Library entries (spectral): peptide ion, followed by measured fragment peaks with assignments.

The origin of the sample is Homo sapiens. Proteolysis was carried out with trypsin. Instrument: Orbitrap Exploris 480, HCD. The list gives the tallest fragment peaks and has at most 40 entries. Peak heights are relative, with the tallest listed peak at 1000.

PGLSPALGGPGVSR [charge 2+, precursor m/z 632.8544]
Mz = 130.065, I = 85
Mz = 136.076, I = 49
Mz = 147.113, I = 35
Mz = 155.082, I = 95, ann = b2
Mz = 157.061, I = 174
Mz = 175.119, I = 231, ann = y1
Mz = 187.087, I = 38
Mz = 198.063, I = 44
Mz = 250.119, I = 61
Mz = 268.166, I = 53, ann = b3
Mz = 270.124, I = 94
Mz = 280.110, I = 88
Mz = 288.135, I = 267
Mz = 298.119, I = 237
Mz = 308.107, I = 37
Mz = 316.130, I = 270
Mz = 337.188, I = 48, ann = b4-18
Mz = 355.198, I = 44, ann = b4
Mz = 369.191, I = 42
Mz = 397.187, I = 121
Mz = 415.198, I = 53
Mz = 418.205, I = 37
Mz = 505.237, I = 77
Mz = 525.246, I = 48
Mz = 572.316, I = 35, ann = y6
Mz = 592.269, I = 228
Mz = 615.325, I = 110
Mz = 621.361, I = 34
Mz = 629.337, I = 79, ann = y7
Mz = 723.309, I = 117
Mz = 730.400, I = 48
Mz = 742.420, I = 36, ann = y8
Mz = 747.365, I = 35
Mz = 780.331, I = 656
Mz = 851.368, I = 1000
Mz = 858.459, I = 47
Mz = 910.511, I = 293, ann = y10
Mz = 950.436, I = 522
Mz = 987.501, I = 77
Mz = 997.543, I = 94, ann = y11
ID confidence: 0.99

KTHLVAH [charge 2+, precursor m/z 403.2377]
Mz = 129.103, I = 417
Mz = 147.114, I = 110
Mz = 156.077, I = 518, ann = y1
Mz = 158.093, I = 67
Mz = 166.062, I = 57
Mz = 173.129, I = 57
Mz = 175.119, I = 152
Mz = 207.113, I = 57
Mz = 227.115, I = 351, ann = y2
Mz = 228.582, I = 120
Mz = 239.114, I = 54
Mz = 244.142, I = 128
Mz = 251.150, I = 90
Mz = 262.152, I = 873
Mz = 288.667, I = 216, ann = y5(2+)
Mz = 326.183, I = 125, ann = y3
Mz = 337.691, I = 75
Mz = 346.697, I = 133
Mz = 352.198, I = 74, ann = THL internal
Mz = 377.179, I = 99
Mz = 386.241, I = 77
Mz = 394.726, I = 65, ann = prec-17(2+)
Mz = 421.256, I = 73, ann = y4-18
Mz = 425.175, I = 60
Mz = 439.268, I = 113, ann = y4
Mz = 503.226, I = 60
Mz = 513.243, I = 152
Mz = 522.305, I = 60
Mz = 537.736, I = 127
Mz = 546.240, I = 131
Mz = 546.742, I = 1000
Mz = 555.326, I = 61
Mz = 576.325, I = 72, ann = y5
Mz = 579.238, I = 100
Mz = 677.375, I = 87, ann = y6
Mz = 693.296, I = 63
Mz = 715.301, I = 65
Mz = 716.302, I = 107
Mz = 830.330, I = 208
Mz = 831.332, I = 432
ID confidence: 0.99

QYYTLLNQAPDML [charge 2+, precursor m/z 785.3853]
Mz = 120.081, I = 219
Mz = 129.102, I = 189
Mz = 136.076, I = 310, ann = Imm-Y
Mz = 159.092, I = 87
Mz = 175.119, I = 125
Mz = 183.149, I = 251
Mz = 185.092, I = 127
Mz = 201.124, I = 178
Mz = 211.144, I = 166
Mz = 212.103, I = 85
Mz = 213.087, I = 1000
Mz = 229.118, I = 140
Mz = 243.109, I = 168
Mz = 247.075, I = 94
Mz = 263.142, I = 283, ann = y2
Mz = 284.124, I = 152, ann = APD internal
Mz = 292.129, I = 111, ann = b2
Mz = 296.197, I = 79
Mz = 314.146, I = 97, ann = NQA internal
Mz = 344.128, I = 390, ann = PDM internal
Mz = 455.192, I = 100, ann = b3
Mz = 457.210, I = 96, ann = y4-18
Mz = 475.222, I = 805, ann = y4
Mz = 521.202, I = 158
Mz = 524.283, I = 305
Mz = 538.227, I = 83, ann = b4-18
Mz = 539.214, I = 107, ann = b4-17
Mz = 546.258, I = 158, ann = y5
Mz = 634.286, I = 115
Mz = 651.312, I = 153, ann = b5-18
Mz = 669.322, I = 112, ann = b5
Mz = 764.398, I = 101, ann = b6-18
Mz = 782.410, I = 120, ann = b6
Mz = 836.466, I = 102
Mz = 856.490, I = 170
Mz = 1007.489, I = 109, ann = b8-17
Mz = 1008.470, I = 78
Mz = 1047.558, I = 871
Mz = 1078.525, I = 141, ann = b9-17
Mz = 1257.695, I = 486
ID confidence: 0.99